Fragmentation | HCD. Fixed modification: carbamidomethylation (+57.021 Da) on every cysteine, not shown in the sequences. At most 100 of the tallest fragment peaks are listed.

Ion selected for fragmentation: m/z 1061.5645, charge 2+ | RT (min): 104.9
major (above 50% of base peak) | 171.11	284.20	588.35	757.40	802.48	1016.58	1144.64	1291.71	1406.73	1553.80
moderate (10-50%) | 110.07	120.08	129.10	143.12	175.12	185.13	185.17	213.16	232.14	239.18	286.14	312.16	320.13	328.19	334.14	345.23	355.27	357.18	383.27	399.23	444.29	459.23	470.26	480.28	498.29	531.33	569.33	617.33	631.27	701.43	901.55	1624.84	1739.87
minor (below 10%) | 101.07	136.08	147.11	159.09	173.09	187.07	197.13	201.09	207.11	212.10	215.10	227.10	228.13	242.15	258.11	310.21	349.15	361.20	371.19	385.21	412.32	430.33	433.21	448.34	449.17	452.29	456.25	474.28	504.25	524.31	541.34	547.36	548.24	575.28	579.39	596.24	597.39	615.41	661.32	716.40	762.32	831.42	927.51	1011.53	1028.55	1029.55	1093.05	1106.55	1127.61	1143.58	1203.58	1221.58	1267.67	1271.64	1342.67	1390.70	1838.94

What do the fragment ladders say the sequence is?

The precursor, m/z 1061.5645 with charge state 2+, has neutral mass 2121.114 Da.

The y series is read from the C-terminus and starts from water plus a proton (19.018):
y1 175.12: +156.10 = R
y2 232.14: +57.02 = G
y3 345.23: +113.09 = L/I
y4 444.29: +99.06 = V
y5 531.33: +87.04 = S
y6 588.35: +57.02 = G
y7 701.43: +113.08 = L/I
y8 802.48: +101.05 = T
y9 901.55: +99.07 = V
y10 1016.58: +115.03 = D
y11 1144.64: +128.06 = Q
y12 1291.71: +147.07 = F
y13 1406.73: +115.02 = D
y14 1553.80: +147.07 = F
y15 1624.84: +71.04 = A
y16 1739.87: +115.03 = D
y17 1838.94: +99.07 = V
Last y ion to MH+: 283.18 = an unread stretch

b-ion series, N-terminus onward, starting at 1.007 (a proton):
b2 171.11: +170.10 = a mass that would fit A + V, or G + L/I
b3 284.20: +113.09 = L/I
b4 383.27: +99.07 = V
b5 498.29: +115.02 = D
b6 569.33: +71.04 = A
b7 716.40: +147.07 = F
b8 831.42: +115.02 = D
b10 1106.55: +275.13 = a mass that would fit F + Q, or K + M(+15.99)
b11 1221.58: +115.03 = D

These singly charged ions give only part of the sequence: [gap 170.10]LVDAFDFQDVTLGSVLGR. L = Leu or Ile.

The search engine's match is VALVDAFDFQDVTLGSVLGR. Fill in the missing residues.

VA weighs 170.106, for the gap of 170.10.
Its calculated mass is 2121.111 Da, and the precursor gives 2121.114.

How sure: 99%
Fragment assignments: 175.12 = y1, 232.14 = y2, 345.23 = y3, 444.29 = y4, 531.33 = y5, 588.35 = y6, 701.43 = y7, 802.48 = y8, 901.55 = y9, 1016.58 = y10, 1144.64 = y11, 1291.71 = y12, 1406.73 = y13, 1553.80 = y14, 1624.84 = y15, 1739.87 = y16, 1838.94 = y17, 171.11 = b2, 284.20 = b3, 383.27 = b4, 498.29 = b5, 569.33 = b6, 716.40 = b7, 831.42 = b8, 1106.55 = b10, 1221.58 = b11, 1127.61 = y11-NH3, 480.28 = b5-H2O, 1203.58 = b11-H2O, 143.12 = a2, 355.27 = a4, 541.34 = a6, 185.13 = int AL, 185.17 = int LV-CO, 187.07 = int DA, 213.16 = int LV, 215.10 = int VD, 286.14 = int VDA, 328.19 = int LVD, 334.14 = int DAF, 399.23 = int ALVD, 433.21 = int VDAF, 449.17 = int DAFD, 101.07 = Imm-Q, 120.08 = Imm-F